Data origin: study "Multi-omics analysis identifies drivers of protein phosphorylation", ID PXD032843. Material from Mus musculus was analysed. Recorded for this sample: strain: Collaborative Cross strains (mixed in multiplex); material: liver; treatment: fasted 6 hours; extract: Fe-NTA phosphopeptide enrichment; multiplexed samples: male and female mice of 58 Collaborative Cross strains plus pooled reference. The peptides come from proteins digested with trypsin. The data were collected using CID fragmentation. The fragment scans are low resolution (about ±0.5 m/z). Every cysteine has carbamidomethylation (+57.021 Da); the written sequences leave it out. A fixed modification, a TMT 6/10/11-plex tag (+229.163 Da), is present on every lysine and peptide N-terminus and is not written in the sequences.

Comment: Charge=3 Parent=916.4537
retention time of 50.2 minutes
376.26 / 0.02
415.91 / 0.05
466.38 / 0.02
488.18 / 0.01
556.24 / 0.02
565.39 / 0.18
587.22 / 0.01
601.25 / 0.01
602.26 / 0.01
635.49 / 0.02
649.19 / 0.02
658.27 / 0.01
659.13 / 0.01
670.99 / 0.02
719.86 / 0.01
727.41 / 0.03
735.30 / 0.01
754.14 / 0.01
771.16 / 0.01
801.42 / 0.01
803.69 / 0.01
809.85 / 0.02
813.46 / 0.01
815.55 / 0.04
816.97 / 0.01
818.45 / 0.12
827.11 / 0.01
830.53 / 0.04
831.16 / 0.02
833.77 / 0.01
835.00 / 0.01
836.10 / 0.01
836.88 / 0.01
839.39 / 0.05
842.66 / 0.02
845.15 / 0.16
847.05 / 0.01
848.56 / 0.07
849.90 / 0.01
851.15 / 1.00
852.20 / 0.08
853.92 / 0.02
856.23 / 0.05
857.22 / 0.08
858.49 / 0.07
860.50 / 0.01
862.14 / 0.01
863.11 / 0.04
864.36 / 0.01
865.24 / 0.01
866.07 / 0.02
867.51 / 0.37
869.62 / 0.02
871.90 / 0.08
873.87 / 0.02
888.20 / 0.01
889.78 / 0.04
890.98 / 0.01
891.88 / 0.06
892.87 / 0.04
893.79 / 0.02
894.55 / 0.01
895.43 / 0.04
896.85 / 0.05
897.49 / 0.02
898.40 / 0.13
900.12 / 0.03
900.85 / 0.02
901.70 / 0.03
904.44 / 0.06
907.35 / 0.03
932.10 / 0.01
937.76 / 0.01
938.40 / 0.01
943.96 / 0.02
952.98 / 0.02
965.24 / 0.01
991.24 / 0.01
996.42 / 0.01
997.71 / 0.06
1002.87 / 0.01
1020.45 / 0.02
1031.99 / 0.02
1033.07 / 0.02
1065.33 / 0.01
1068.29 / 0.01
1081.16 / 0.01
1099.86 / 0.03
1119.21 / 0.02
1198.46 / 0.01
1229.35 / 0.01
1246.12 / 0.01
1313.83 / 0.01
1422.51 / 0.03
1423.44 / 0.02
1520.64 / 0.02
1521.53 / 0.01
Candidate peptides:
  EEVAS(ph)EPEEAAS(ph)PTTPKK, 0.90
PTMs: phosphorylation on S5 and phosphorylation on S12
Calculated mass: 2746.3324 Da
Error: +2.5 ppm
Share of listed intensity explained: 12%
Backbone bonds with an ion: 4 of 17
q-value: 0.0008
From protein: Nucleolar protein 56 (Nop56, Q9D6Z1)
Order not fixed by the main ion series: E1-S12, P16-K17
Peak labels: 376.26 y1, 830.53 y3, 415.91 y3²⁺, 565.39 y6²⁺, 858.49 b13²⁺, 635.49 y8-H3PO4²⁺, 848.56 y12-H3PO4²⁺, 727.41 b5-H3PO4